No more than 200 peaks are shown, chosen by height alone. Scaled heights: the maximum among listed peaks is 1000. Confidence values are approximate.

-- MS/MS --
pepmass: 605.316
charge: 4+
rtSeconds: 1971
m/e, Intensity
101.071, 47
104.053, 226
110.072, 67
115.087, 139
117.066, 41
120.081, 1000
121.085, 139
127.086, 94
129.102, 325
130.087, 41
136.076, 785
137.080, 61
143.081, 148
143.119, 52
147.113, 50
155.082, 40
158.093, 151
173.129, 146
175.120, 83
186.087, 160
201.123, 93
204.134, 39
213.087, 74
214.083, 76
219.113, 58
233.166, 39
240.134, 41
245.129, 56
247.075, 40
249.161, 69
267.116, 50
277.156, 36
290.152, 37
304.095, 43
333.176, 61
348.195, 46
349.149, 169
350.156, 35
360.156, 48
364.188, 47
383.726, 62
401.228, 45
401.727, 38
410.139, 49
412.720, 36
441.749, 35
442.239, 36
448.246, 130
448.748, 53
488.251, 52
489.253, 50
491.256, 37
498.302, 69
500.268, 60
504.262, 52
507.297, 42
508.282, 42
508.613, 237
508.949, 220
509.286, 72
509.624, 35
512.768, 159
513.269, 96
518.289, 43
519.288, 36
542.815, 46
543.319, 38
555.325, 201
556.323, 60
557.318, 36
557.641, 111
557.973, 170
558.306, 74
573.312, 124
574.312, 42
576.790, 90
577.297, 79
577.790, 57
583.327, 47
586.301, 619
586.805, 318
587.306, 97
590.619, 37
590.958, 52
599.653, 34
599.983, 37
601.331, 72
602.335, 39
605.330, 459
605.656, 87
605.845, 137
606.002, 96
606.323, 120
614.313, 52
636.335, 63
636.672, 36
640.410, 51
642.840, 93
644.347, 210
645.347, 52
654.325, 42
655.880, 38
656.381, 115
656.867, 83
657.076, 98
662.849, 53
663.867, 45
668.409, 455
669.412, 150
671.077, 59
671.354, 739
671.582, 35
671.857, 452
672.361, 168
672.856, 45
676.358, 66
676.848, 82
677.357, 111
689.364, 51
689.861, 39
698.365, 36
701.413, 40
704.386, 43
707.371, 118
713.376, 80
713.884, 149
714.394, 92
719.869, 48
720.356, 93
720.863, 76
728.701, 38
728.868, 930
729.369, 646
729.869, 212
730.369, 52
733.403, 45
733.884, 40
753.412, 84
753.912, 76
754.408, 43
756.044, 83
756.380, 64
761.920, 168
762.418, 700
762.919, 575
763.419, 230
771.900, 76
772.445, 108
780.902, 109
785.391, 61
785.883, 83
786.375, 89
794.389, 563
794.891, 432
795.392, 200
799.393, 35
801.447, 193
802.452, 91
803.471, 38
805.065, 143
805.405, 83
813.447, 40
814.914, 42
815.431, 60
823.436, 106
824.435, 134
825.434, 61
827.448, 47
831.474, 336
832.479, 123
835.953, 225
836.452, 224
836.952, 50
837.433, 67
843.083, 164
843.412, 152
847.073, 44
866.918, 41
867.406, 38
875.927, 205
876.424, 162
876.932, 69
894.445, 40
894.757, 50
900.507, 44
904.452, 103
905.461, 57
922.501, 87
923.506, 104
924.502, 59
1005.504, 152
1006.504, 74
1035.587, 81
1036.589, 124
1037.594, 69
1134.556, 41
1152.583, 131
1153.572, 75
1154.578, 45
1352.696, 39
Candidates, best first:
- KAQAVGLYMDGLFEEAHLRNR (very high)
PTMs: none; Calculated monoisotopic mass: 2417.2274 Da; Share of listed intensity explained: 45%; Backbone bonds with an ion: 12 of 20; Protein: PpiC-type peptidyl-prolyl cis-trans isomerase (Amuc_0167, B2ULW7); Position in protein: 330-350; Neutral mass: 2417.235 Da; Order taken from the database: K1-V5, A16-N20
Annotated peaks:
imm(Q)	101.07
imm(M)	104.05
imm(H)	110.07
imm(F)	120.08
imm(F) M+1	121.09
imm(Y)	136.08
imm(Y) M+1	137.08
y1-NH3	158.09
y1	175.12
int MD	247.08
int LY-CO	249.16
int LY	277.16
int MDG	304.10
y6++	383.73
int YMD	410.14
y7++	448.25
y7++ M+1	448.75
b5	498.30
y8++	512.77
y8++ M+1	513.27
b6	555.33
y9++	586.30
y9++ M+1	586.81
y9++ M+2	587.31
a7	640.41
y10++	642.84
b7	668.41
b7 M+1	669.41
y11++	671.35
y11++ M+1	671.86
y11++ M+2	672.36
y11++ M+3	672.86
y12-H2O++	719.87
y12-NH3++	720.36
y12-NH3++ M+1	720.86
y12++	728.87
y12++ M+1	729.37
y12++ M+2	729.87
y12++ M+3	730.37
y13-H2O++	785.39
y13++	794.39
y13++ M+1	794.89
y13++ M+2	795.39
b8	831.47
b8 M+1	832.48
y14-H2O++	866.92
y14-NH3++	867.41
y14++	875.93
y14++ M+1	876.42
y14++ M+2	876.93
b11	1134.56
Likely also present: AAFPDFKLVFTNKGEK/3 at m/z 604.66, with b2 143.08, y1 147.11, b3 290.15, y3 333.18, y6 676.36, y7 823.44, y8 922.50, y9 1035.59

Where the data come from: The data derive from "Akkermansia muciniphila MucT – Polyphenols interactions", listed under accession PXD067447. This sample is of Akkermansia muciniphila ATCC BAA-835 origin. Sample conditions: strain: MucT (ATCC BAA-835); material: cells; medium: basal medium; treatment: vehicle control; time: 12 h. Digestion: trypsin. The mass spectrometer used was Orbitrap Exploris 480, with HCD as the fragmentation method.